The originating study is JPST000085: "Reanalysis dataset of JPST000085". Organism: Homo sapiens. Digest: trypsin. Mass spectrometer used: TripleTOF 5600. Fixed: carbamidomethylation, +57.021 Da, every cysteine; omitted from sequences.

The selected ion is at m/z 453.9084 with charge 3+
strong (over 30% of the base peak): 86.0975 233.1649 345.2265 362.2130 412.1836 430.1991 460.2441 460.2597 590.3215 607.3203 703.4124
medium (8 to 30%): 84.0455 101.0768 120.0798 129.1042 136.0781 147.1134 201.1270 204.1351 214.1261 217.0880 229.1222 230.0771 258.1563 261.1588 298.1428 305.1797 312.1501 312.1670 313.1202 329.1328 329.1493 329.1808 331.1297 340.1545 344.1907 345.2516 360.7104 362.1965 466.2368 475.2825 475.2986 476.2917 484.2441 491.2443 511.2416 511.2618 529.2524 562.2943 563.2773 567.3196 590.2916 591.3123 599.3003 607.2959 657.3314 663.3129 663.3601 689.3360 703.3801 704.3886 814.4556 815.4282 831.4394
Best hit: VNDTVQIDLGTGK
Match confidence: 0.99
Modified residues: none | Mass error: -0.6 ppm | Cleavages seen: 10 of 12 | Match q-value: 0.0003 | Neutral mass: 1358.703 Da | Stretches of unproven order: V1-D3
Identified fragments: 84.0455 (Q-NH3 immonium); 86.0975 (L/I immonium); 129.1042 (y1-H2O+); 147.1134 (y1+); 204.1351 (y2+); 305.1797 (y3+); 329.1493 (b3+); 329.1808 (int TVQ); 344.1907 (y4-H2O+); 362.1965 (y4+); 412.1836 (b4-H2O+); 430.1991 (b4+); 475.2825 (y5+); 511.2416 (b5-H2O+); 529.2524 (b5+); 590.3215 (y6+); 657.3314 (b6+); 703.4124 (y7+)